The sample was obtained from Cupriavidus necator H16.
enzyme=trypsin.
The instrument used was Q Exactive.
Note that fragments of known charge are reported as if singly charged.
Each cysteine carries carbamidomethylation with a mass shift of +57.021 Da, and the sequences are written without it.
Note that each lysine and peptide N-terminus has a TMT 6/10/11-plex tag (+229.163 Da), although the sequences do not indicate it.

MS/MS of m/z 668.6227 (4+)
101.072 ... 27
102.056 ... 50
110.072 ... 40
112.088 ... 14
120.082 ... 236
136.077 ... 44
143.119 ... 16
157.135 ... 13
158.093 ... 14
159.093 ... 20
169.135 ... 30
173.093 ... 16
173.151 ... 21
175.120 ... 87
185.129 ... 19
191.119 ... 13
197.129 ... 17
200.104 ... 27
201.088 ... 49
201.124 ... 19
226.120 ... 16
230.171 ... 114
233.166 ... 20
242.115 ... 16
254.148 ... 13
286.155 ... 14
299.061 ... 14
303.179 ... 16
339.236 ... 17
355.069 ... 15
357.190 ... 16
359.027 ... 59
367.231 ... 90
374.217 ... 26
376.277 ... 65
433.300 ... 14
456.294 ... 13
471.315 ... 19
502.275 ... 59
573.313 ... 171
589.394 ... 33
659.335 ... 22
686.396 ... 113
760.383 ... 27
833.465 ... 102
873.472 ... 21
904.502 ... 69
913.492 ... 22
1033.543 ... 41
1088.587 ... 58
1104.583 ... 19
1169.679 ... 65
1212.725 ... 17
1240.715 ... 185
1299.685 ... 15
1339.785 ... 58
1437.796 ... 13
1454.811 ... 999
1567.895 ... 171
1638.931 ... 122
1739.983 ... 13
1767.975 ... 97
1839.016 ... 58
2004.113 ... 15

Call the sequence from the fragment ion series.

Charge 4+ and m/z 668.6227 put the neutral mass of the precursor at 2670.462 Da.

Series: y; read from: C-terminus; start: water plus a proton (19.018):
y1 175.120: +156.102 = R
y2 303.179: +128.059 = Q
y3 374.217: +71.038 = A
y4 502.275: +128.058 = Q
y5 573.313: +71.038 = A
y6 686.396: +113.083 = L/I
y7 833.465: +147.069 = F
y8 904.502: +71.037 = A
y9 1033.543: +129.041 = E
y10 1104.583: +71.040 = A
From: last y ion; to: whole peptide (MH+); difference: 1566.89 = an open gap

b ladder from the N-terminus, baseline proton = 1.007:
b1 367.231: +366.224 = H with the terminal +229.16
b ion 1169.679: +802.448 = an open gap
b ion 1240.715: +71.036 = A
b ion 1339.785: +99.070 = V
b ion 1454.811: +115.026 = D
b ion 1567.895: +113.084 = L/I
b ion 1638.931: +71.036 = A
b ion 1767.975: +129.044 = E
b ion 1839.016: +71.041 = A

That gives H<802.448>AVDLAEAFLAQAQR; these steps do not settle the rest. Each L may be isoleucine.

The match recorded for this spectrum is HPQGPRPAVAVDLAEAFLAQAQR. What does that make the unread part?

PQGPRPAV weighs 802.445, for the gap of 802.448.
The peptide's calculated mass is 2670.456 Da.

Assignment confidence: very high
Peak annotations: 175.120 (y1) | 303.179 (y2) | 374.217 (y3) | 502.275 (y4) | 573.313 (y5) | 686.396 (y6) | 833.465 (y7) | 904.502 (y8) | 1033.543 (y9) | 1104.583 (y10) | 367.231 (b1) | 1169.679 (b9) | 1240.715 (b10) | 1339.785 (b11) | 1454.811 (b12) | 1567.895 (b13) | 1638.931 (b14) | 1767.975 (b15) | 1839.016 (b16) | 158.093 (y1-NH3) | 286.155 (y2-NH3) | 357.190 (y3-NH3) | 1437.796 (b12-NH3) | 339.236 (a1) | 1212.725 (a10) | 1739.983 (a15) | 157.135 (internal LA-CO) | 173.093 (internal AE-CO) | 185.129 (internal LA) | 200.104 (internal AQ) | 201.088 (internal AE) | 226.120 (internal PQ) | 101.072 (Imm-Q) | 102.056 (Imm-E) | 110.072 (Imm-H) | 112.088 (Imm-R-NH3) | 120.082 (Imm-F) | 230.171 (intact tag)